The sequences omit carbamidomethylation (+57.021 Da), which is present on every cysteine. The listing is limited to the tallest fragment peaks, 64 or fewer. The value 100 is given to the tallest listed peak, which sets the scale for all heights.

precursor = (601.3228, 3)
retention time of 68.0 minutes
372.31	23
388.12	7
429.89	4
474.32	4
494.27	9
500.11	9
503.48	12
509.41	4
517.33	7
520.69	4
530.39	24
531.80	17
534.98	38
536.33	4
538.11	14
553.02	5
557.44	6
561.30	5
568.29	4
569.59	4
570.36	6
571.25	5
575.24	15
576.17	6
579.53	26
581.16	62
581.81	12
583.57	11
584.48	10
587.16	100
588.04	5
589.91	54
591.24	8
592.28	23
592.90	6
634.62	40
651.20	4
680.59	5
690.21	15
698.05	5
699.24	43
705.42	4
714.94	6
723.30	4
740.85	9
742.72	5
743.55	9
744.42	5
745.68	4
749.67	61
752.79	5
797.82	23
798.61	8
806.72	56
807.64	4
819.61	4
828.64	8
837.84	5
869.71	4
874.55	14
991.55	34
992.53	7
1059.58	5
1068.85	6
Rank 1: [Carbamyl]-FNTEAKPLDNVNIRK (confidence 85%); else another sequence or form (confidence 15%)
PTMs: carbamylation on the N-terminus
Formula: C78H128N24O25
Precursor error: -0.9 ppm
Matched intensity: 46%
Bond coverage: 9 of 14
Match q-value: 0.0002
Organism: Bacillus subtilis
Order not fixed by the main ion series: A5-K6, P7-L8, V11-R14
Fragment ions:
m/z 587.16: b10^2
m/z 749.67: y13^2
m/z 806.72: y14^2
m/z 699.24: y12^2
m/z 634.62: y11^2
m/z 534.98: y9^2
m/z 530.39: y4 or b9^2
m/z 372.31: y6^2
m/z 538.11: y14^3
m/z 500.11: y13^3
m/z 743.55: y6
m/z 828.64: b14^2
m/z 388.12: b3-H2O
m/z 744.42: y6 iso1
m/z 1059.58: b9
m/z 429.89: y7^2

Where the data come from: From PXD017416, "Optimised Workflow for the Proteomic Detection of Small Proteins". Species: Bacillus subtilis subsp. subtilis str. 168. Experimental condition: strain: 168 trp+; material: cells; extract: Lys-C digest; method: LTQ Orbitrap Elite, CID. Peptide fragmentation: CID. Low-resolution MS/MS; allow 0.5 m/z on fragment masses.